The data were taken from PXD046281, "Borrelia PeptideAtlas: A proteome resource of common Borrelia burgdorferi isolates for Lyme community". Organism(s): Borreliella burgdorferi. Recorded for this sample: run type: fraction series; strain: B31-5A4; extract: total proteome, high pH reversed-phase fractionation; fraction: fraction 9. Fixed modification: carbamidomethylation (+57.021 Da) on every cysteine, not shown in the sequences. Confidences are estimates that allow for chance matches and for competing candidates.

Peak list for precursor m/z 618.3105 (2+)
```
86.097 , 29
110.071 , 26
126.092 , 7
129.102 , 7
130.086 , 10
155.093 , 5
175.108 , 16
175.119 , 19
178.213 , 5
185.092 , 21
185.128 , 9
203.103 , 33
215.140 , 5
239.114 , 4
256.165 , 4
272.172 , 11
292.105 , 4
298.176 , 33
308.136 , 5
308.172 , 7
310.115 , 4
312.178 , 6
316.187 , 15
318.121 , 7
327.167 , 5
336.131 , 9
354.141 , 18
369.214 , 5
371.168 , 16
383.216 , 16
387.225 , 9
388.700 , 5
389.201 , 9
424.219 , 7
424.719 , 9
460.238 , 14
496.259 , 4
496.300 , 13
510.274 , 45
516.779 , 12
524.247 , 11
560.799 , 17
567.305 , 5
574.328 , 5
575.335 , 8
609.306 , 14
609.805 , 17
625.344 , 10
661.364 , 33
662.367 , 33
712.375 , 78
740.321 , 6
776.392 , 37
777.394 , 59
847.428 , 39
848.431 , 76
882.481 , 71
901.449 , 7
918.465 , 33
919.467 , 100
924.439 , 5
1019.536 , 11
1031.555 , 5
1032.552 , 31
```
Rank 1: DTHK(+42.01)SEIAHR
Est. probability: 99%
Other possibilities: none
Mods: acetylation on K4 | Formula: C51H82N18O18 | Share of listed intensity explained: 36% | Backbone bonds with an ion: 9 of 9 | Order not fixed by the main ion series: none
Ion assignments: 86.097 is Imm-L/I | 110.071 is Imm-H | 126.092 is Imm-K(ac)-NH3 | 175.119 is y1 | 312.178 is y2 | 336.131 is b3-H2O | 354.141 is b3 | 383.216 is y3 | 496.259 is a4 | 496.300 is y4 | 510.274 is y8^2 | 524.247 is b4 | 560.799 is y9^2 | 609.306 is p-H2O^2 | 609.805 is p-H2O^2 isotope | 625.344 is y5 | 712.375 is y6 | 740.321 is b6 | 882.481 is y7 | 924.439 is b8 | 1019.536 is y8